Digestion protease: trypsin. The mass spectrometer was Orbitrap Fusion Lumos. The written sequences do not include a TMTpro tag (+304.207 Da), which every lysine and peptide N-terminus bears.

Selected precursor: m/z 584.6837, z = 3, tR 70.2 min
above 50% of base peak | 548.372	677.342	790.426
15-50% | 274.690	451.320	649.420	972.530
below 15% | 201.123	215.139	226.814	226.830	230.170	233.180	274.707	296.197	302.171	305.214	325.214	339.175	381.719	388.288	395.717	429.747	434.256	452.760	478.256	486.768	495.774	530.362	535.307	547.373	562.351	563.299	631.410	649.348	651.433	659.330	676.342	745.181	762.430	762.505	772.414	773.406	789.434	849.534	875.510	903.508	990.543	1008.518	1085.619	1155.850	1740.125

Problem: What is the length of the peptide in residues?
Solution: 10 amino acid residues.

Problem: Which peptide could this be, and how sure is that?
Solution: EENLISITPK
Confidence in the match: confident
Runners-up: nothing close

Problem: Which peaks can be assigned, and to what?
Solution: 201.123 (internal IS), 215.139 (internal IT), 274.690 (y2^2+), 302.171 (internal SIT), 305.214 (tag ion), 325.214 (y3^2+), 434.256 (b1), 451.320 (y1), 530.362 (y2-H2O), 535.307 (a2), 548.372 (y2), 563.299 (b2), 631.410 (y3-H2O), 649.348 (a3), 649.420 (y3), 659.330 (b3-H2O), 677.342 (b3), 762.430 (a4), 762.505 (y4), 772.414 (b4-H2O), 773.406 (b4-NH3), 790.426 (b4), 849.534 (y5), 875.510 (a5), 903.508 (b5), 972.530 (b6-H2O), 990.543 (b6), 1085.619 (b7-H2O)

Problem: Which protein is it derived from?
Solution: ABC-type transport system involved in gliding motility (gldG, Q6MP41), residues 459 to 468.